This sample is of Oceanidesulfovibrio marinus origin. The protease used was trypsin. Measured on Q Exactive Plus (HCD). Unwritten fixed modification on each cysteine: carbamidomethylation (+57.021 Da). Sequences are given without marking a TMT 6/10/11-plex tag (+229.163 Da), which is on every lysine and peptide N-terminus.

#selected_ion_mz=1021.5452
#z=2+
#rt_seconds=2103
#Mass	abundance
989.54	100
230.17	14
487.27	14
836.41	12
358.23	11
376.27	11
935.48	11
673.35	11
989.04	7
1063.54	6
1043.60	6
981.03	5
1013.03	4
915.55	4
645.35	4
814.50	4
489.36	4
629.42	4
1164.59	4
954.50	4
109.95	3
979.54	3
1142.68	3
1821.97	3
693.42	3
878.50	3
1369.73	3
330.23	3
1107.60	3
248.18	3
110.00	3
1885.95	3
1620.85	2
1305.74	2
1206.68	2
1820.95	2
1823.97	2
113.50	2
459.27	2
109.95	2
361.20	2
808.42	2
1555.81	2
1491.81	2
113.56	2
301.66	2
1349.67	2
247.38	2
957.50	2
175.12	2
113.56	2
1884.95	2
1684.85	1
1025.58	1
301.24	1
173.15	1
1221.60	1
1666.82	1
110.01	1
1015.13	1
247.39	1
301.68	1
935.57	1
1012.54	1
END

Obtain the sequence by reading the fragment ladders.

A neutral mass of 2041.076 Da follows from the precursor at m/z 1021.5452 with charge 2+.

y-ion series, C-terminus onward, starting at 19.018 (water plus a proton):
y1 376.27: +357.25 = K(+229.16)
y2 489.36: +113.09 = L/I
y4 693.42: +204.06 = a gap that fits G + M(+15.99) (order open)
y6 878.50: +185.08 = a gap that fits A + N, or G + Q (order open)
y7 979.54: +101.04 = T
y8 1107.60: +128.06 = Q
y9 1206.68: +99.08 = V
y10 1369.73: +163.05 = Y
y11 1555.81: +186.08 = W
y12 1684.85: +129.04 = E
Whole peptide (MH+) minus the last y ion: 357.23 = Q with the terminal +229.16

In the b series, reading runs from the N-terminus and begins at a proton (1.007):
b1 358.23: +357.22 = Q with the terminal +229.16
b2 487.27: +129.04 = E
b3 673.35: +186.08 = W
b4 836.41: +163.06 = Y
b5 935.48: +99.07 = V
b6 1063.54: +128.06 = Q
b7 1164.59: +101.05 = T
b8 1221.60: +57.01 = G
b9 1349.67: +128.07 = Q
b(n) 1666.82: +317.15 = residues not identified by this step
Interval from the last b ion to the full peptide (MH+ less H2O): 357.25 = K(+229.16)

What the steps support is QEWYVQTGQ[gap 204.06]LK; they leave the rest open. L = Leu or Ile.

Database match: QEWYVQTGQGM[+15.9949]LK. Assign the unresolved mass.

204.06: GM[+15.9949], 204.057 by calculation
The peptide's calculated mass is 2041.071 Da.

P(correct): 0.99
Peak labels: 989.54 -> precursor-CH4SO 2+, 230.17 -> whole tag, 487.27 -> b2, 836.41 -> b4, 358.23 -> b1, 376.27 -> y1, 935.48 -> b5, 673.35 -> b3, 1063.54 -> b6, 1043.60 -> y8-CH4SO, 1013.03 -> precursor-NH3 2+, 915.55 -> y7-CH4SO, 645.35 -> a3, 814.50 -> y6-CH4SO, 489.36 -> y2, 629.42 -> y4-CH4SO, 1164.59 -> b7, 979.54 -> y7, 1142.68 -> y9-CH4SO, 693.42 -> y4, 878.50 -> y6, 1369.73 -> y10, 330.23 -> a1, 1107.60 -> y8, 1620.85 -> y12-CH4SO, 1305.74 -> y10-CH4SO, 1206.68 -> y9, 459.27 -> a2, 808.42 -> a4, 1555.81 -> y11, 1491.81 -> y11-CH4SO, 1349.67 -> b9, 1684.85 -> y12, 1221.60 -> b8, 1666.82 -> b12, 1012.54 -> precursor-H2O 2+